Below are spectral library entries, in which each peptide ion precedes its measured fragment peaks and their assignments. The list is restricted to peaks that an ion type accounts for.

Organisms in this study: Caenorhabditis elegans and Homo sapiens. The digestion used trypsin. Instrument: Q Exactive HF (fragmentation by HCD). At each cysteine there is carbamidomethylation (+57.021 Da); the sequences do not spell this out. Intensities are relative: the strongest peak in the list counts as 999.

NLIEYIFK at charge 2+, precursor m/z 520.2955
[
(84.045, 59) [E-H2O immonium]
(84.081, 84) [K-NH3 immonium]
(86.097, 999) [L/I immonium]
(87.056, 59) [a1]
(102.056, 57) [E immonium]
(120.081, 403) [F immonium]
(129.102, 174) [y1-H2O]
(130.087, 107) [y1-NH3]
(136.076, 116) [Y immonium]
(147.113, 207) [y1]
(200.139, 601) [a2]
(215.140, 42) [internal-IE-CO]
(228.134, 132) [b2]
(233.165, 224) [internal-IF-CO]
(243.134, 134) [internal-IE]
(261.160, 109) [internal-IF]
(293.113, 88) [internal-EY]
(294.181, 257) [y2]
(406.198, 168) [internal-IEY]
(407.266, 64) [y3]
(470.261, 41) [b4]
(570.330, 72) [y4]
(681.356, 45) [y5-H2O]
(699.373, 112) [y5]
(812.460, 70) [y6]
]
Certainty: firm

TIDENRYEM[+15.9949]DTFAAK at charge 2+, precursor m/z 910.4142
[
(129.103, 599) [y1-H2O]
(130.086, 261) [y1-NH3]
(136.075, 207) [Y immonium]
(147.113, 474) [y1]
(187.144, 444) [a2]
(201.124, 164) [y2-NH3]
(215.140, 178) [b2]
(218.150, 500) [y2]
(289.187, 350) [y3]
(537.303, 237) [y5]
(878.413, 999) [prec-CH4SO^2+]
(892.430, 151) [b7]
(1021.471, 165) [b8]
(1219.531, 344) [b10-CH4SO]
(1283.524, 221) [b10]
]
Certainty: firm